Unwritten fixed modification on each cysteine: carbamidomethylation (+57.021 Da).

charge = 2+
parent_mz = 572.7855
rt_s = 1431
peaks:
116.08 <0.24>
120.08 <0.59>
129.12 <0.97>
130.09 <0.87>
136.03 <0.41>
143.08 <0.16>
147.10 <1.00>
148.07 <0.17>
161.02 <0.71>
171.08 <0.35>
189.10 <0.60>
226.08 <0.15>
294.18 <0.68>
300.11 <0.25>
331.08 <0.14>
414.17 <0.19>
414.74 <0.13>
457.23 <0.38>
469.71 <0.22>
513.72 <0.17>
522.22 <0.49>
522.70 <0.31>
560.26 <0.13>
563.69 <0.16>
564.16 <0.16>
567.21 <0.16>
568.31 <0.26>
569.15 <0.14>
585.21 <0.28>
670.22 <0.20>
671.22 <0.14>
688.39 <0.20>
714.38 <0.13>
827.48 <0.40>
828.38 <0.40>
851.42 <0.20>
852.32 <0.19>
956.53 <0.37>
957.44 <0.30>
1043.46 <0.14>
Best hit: TSENKQYFK - confident, 99%
Calculated mass: 1143.5560 Da; Matched intensity: 68%; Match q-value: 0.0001; Observed mass: 1143.556 Da; Order not fixed by the main ion series: N4-K5
Fragment assignments: y1 at 147.10, y2 at 294.18, y3 at 457.23, y4 at 585.21, y6 at 827.48, y7 at 956.53, y8 at 1043.46, y8++ at 522.22, b2 at 189.10, b5 at 560.26, b6 at 688.39, b7 at 851.42, y1-H2O at 129.12, y4-NH3 at 568.31, y7-H2O++ at 469.71, b2-H2O at 171.08, b3-H2O at 300.11, b4-H2O at 414.17, a2 at 161.02, prec-H2O++ at 563.69, imm F at 120.08, imm Y at 136.03

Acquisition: Organism: Mus musculus. enzyme=trypsin. The fragment scans are low resolution (about ±0.5 m/z).